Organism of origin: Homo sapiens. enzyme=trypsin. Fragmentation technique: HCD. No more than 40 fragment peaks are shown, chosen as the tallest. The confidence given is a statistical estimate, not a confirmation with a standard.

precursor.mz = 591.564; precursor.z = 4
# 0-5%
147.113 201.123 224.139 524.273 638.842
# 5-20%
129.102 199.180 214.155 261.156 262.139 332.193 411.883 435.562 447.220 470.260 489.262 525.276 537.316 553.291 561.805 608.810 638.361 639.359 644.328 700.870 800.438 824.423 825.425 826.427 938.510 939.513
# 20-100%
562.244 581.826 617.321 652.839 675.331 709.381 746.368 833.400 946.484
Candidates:
1) AKLVHNNEAQQAIISALDDANK	99%
Modifications: none; Elemental formula: C100H167N31O35; Calculated mass: 2362.2241 Da; Bonds covered: 13 of 21; Source protein: Outer dynein arm-docking complex subunit 4 (ODAD4, Q96NG3); Position in protein: 467-488; Neutral mass: 2362.227 Da; Residues the ladder does not order: A1-A9
Explained peaks:
147.11 y1 +K
261.16 y2 +N
332.19 y3 +A
447.22 y4 +D
562.24 y5 +D
675.33 y6 +L
746.37 y7 +A
833.40 y8 +S
946.48 y9 +I
489.26 b9++
553.29 b10++ +Q
617.32 b11++ +Q
411.88 b11+++
652.84 b12++ +A
435.56 b12+++
709.38 b13++ +I
129.10 y1-H2O
608.81 b11-NH3++
644.33 b12-NH3++
700.87 b13-NH3++
800.44 b15-H2O++
201.12 int. IS